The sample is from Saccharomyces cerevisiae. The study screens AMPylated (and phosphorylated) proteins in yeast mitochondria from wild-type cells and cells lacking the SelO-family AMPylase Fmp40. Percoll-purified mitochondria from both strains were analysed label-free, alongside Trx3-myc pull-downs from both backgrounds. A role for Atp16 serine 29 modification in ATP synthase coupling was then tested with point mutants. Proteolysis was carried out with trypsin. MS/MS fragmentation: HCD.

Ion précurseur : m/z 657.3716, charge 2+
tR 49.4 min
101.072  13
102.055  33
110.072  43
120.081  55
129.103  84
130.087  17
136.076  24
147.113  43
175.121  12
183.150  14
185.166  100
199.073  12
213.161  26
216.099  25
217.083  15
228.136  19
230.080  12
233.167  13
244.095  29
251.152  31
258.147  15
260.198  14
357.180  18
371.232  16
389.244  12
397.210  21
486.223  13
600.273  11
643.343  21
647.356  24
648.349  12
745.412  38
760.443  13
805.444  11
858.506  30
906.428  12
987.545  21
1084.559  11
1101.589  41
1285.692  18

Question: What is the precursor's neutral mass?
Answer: Neutral mass = 2 × (m/z − 1.00728) = 1312.729 Da.

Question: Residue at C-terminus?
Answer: That is lysine (K).

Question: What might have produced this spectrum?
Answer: VLNEINEIELK
Conf.: 0.99

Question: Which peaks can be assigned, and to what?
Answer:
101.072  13 [none]
102.055  33 [immonium E]
110.072  43 [none]
120.081  55 [none]
129.103  84 [y(1)-H2O]
130.087  17 [y(1)-NH3]
136.076  24 [none]
147.113  43 [y(1)]
175.121  12 [none]
183.150  14 [none]
185.166  100 [a(2)]
199.073  12 [none]
213.161  26 [b(2)]
216.099  25 [none]
217.083  15 [none]
228.136  19 [none]
230.080  12 [none]
233.167  13 [none]
244.095  29 [none]
251.152  31 [none]
258.147  15 [none]
260.198  14 [y(2)]
357.180  18 [internal LNE]
371.232  16 [y(3)-H2O]
389.244  12 [y(3)]
397.210  21 [none]
486.223  13 [internal EINE]
600.273  11 [none]
643.343  21 [none]
647.356  24 [none]
648.349  12 [none]
745.412  38 [y(6)]
760.443  13 [none]
805.444  11 [none]
858.506  30 [y(7)]
906.428  12 [none]
987.545  21 [y(8)]
1084.559  11 [y(9)-NH3]
1101.589  41 [y(9)]
1285.692  18 [none]

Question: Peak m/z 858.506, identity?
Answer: Peak at m/z 858.506, assigned y(7): the last 7 residues (INEIELK), charge 1+.

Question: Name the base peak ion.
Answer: Ion: a(2). m/z: 185.166. Corresponds to the first 2 residues (VL), charge 1+, minus CO.